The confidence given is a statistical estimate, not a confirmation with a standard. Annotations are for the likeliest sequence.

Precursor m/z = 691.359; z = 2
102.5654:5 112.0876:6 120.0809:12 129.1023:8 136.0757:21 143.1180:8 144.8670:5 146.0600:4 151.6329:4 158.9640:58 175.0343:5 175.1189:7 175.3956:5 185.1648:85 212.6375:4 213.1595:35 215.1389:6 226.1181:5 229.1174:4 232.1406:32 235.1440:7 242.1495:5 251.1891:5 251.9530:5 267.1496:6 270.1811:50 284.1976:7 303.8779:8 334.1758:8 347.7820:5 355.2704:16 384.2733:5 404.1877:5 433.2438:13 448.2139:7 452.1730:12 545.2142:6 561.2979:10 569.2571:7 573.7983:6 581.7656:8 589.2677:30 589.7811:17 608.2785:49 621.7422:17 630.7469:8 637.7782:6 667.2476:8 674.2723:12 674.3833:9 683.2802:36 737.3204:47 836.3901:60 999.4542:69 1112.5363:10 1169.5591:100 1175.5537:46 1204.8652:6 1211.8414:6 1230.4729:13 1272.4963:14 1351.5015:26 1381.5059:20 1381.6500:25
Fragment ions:
1169.56,y11
185.16,a2
999.45,y9
836.39,y8
270.18,b3
608.28,y6
737.32,y7
213.16,b2
232.14,y2
136.08,immonium Y
433.24,int(GLYV)
120.08,immonium F
1112.54,y10
334.18,int(GLY)
284.20,int(IGL)
175.12,y1
112.09,immonium R-NH3
404.19,y4
229.12,int(VE)
Possible sequences: {"VIGLYVEGFGDGR": "very strong, 99%"}
Calculated monoisotopic mass: 1380.7038 Da; From protein: 3-hydroxypropionyl-CoA synthetase (NCAV_1114, A0A2K5ARL3); Observed mass: 1380.703 Da; Order not shown by the fragments: V1-I2, G8-F9, G10-D11

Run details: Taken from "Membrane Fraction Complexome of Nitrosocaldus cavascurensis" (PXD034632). The sample is from Candidatus Nitrosocaldus cavascurensis. The sample: material: cell membrane fraction; medium: freshwater medium with 1 mM ammonium chloride and 1 mM pyruvate; setting: bioreactor batch culture at 68 °C, pH 7.0; extract: n-dodecyl-beta-D-maltoside solubilized membrane proteins, blue-native PAGE gel bands. Digested with trypsin. Tandem mass spectra were obtained on Q Exactive HF. Multiply charged fragments may be listed at their singly charged m/z, since the data were charge-deconvoluted.